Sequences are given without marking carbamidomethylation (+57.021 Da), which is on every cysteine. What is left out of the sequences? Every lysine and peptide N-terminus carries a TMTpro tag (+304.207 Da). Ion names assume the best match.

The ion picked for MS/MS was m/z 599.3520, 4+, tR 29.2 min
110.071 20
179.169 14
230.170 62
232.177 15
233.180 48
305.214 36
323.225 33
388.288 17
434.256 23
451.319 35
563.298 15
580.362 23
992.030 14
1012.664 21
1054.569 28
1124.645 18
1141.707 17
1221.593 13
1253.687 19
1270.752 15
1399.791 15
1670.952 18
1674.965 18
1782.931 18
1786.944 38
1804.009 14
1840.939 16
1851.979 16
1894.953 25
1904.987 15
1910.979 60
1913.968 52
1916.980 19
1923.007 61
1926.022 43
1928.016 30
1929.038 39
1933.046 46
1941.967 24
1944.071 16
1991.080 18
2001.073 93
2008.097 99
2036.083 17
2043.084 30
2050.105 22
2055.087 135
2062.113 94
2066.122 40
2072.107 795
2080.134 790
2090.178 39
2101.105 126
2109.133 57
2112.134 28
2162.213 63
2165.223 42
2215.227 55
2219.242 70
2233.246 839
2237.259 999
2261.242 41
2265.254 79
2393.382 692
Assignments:
- 305.214: cleaved tag
- 434.256: b1
- 451.319: y1
- 563.298: b2
- 580.362: y2
- 1012.664: y3
- 1124.645: b4
- 1141.707: y4
- 1253.687: b5
- 1270.752: y5
- 1399.791: y6
- 1944.071: b8
Best match: EEKEEEKEK, highly likely
Chemical formula: C80[13C]28H180N16[15N]8O34; Explained intensity: 4%; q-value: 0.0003; Observed mass: 2393.379 Da

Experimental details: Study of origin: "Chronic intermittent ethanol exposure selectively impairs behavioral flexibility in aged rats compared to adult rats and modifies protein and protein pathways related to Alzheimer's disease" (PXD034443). The biological source of the sample is Rattus norvegicus. Sample details: material: hippocampus; time: aged (70 weeks old at start); tmt mix: ethanol gavage and water gavage rats; fraction: 20. Proteolytic enzyme: trypsin. Acquired on Q Exactive HF.